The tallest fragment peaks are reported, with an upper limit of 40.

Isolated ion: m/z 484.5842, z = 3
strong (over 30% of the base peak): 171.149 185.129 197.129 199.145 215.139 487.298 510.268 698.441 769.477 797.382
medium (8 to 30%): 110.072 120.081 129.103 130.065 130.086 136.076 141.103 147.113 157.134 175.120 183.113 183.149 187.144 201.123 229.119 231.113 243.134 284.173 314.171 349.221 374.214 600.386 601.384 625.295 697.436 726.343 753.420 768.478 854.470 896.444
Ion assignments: {"510.268": "y_4", "215.139": "a_2", "797.382": "y_7", "243.134": "b_2", "284.173": "y_2", "726.343": "y_6", "896.444": "y_8", "147.113": "y_1", "314.171": "b_3", "110.072": "Imm-H", "625.295": "y_5", "130.086": "y_1-NH3", "129.103": "y_1-H2O"}
Best candidate: ELALEVATDPEHK, almost certain
Modifications: none
Calculated mass: 1450.7304 Da
Precursor mass error: +0.3 ppm
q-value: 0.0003
Protein match: Coatomer subunit beta' (SMACR_03013, A0A8S8ZFS9)
Neutral mass: 1450.731 Da
Order not fixed by the main ion series: E1-L2, L4-E5, P10-E11

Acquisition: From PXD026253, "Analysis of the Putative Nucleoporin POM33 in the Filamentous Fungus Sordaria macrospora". This one is from Sordaria macrospora. Enzymatic digestion was performed using trypsin. The instrument used was Q Exactive HF. Fragment m/z values are singly charged equivalents where a charge could be assigned, and as recorded otherwise.